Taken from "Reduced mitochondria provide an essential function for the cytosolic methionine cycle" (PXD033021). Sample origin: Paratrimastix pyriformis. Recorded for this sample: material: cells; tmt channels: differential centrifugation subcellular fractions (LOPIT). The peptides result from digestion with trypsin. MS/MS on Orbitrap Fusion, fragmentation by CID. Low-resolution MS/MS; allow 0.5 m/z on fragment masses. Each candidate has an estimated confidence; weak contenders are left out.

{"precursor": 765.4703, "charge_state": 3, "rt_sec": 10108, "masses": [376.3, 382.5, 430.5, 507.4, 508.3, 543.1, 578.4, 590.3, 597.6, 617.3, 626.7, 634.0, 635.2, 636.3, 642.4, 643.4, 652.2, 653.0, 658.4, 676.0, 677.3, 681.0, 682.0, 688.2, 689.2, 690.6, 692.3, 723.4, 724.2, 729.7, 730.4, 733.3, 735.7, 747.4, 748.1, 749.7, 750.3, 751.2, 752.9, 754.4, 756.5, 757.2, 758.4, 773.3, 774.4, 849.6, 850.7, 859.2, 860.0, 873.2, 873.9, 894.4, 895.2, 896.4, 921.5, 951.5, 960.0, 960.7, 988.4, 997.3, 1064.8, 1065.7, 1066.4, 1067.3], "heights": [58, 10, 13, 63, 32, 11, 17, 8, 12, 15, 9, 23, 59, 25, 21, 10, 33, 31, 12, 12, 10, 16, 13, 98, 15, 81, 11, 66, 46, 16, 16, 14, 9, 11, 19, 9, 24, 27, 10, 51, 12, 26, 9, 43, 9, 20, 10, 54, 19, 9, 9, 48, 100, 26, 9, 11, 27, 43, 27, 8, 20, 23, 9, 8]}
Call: [TMT6plex]-LLSVPLVLPAAAAVDGAMK[TMT6plex] (fairly high)
PTMs: a TMT 6/10/11-plex tag on the N-terminus and a TMT 6/10/11-plex tag on K19; Molecular formula: C100[13C]8H186N22[15N]2O27S; Error: +1.8 ppm; Bond coverage: 10 of 18; Protein match: Anaphase-promoting complex subunit 1 (PAPYR_578, A0ABQ8UUQ6); Protein positions: 664-682; Neutral mass: 2293.389 Da
Matched peaks: 376.3 is y1+ +K[TMT6plex], 507.4 is y2+ +M, 578.4 is y3+ +A, 635.2 is y4+ +G, 750.3 is y5+ +D, 849.6 is y6+ +V, 642.4 is b4+, 1064.8 is b8+, 652.2 is b11++ +PAA, 688.2 is b12++ +A, 723.4 is b13++ +A, 773.3 is b14++ +V, 859.2 is b16++ +DG, 894.4 is b17++ +A, 960.0 is b18++ +M, 617.3 is y4-H2O+ or b10++, 636.3 is y4+ iso1, 643.4 is b4+ iso1, 850.7 is y6+ iso1